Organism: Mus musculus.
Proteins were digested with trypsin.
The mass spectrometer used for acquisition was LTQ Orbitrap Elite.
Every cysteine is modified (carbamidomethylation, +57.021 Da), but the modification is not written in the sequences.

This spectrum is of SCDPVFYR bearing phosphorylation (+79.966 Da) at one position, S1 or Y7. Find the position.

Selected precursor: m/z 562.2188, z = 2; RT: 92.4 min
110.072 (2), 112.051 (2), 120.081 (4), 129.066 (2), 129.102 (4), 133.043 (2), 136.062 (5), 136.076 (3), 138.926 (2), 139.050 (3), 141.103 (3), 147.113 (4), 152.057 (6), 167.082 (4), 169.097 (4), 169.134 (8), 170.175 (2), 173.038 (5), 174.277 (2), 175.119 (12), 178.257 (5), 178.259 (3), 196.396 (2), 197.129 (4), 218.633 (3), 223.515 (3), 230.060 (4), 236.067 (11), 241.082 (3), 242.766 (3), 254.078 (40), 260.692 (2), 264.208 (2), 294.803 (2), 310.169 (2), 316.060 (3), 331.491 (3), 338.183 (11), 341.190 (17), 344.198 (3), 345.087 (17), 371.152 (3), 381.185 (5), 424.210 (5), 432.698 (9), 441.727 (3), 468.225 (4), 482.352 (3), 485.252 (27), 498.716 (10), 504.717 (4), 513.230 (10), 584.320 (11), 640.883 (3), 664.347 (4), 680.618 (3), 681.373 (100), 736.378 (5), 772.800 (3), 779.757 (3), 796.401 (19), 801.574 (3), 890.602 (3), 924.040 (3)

Ion evidence (y3 at 485.252, y5 at 681.373 and y6 at 796.401) fits S1, not Y7. The location is S1: S[+79.9663]CDPVFYR.

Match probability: 0.99
Explained peaks:
imm. F	120.08
imm. C(cam)	133.04
imm. Y	136.08
internal PV-CO	169.13
y1	175.12
internal PV	197.13
b2-H3PO4	230.06
y2	338.18
y5++	341.19
internal PVF	344.20
b3-H3PO4	345.09
y3-NH3	468.23
y3	485.25
prec-H3PO4++	513.23
y4	584.32
y5-NH3	664.35
y5	681.37
y6	796.40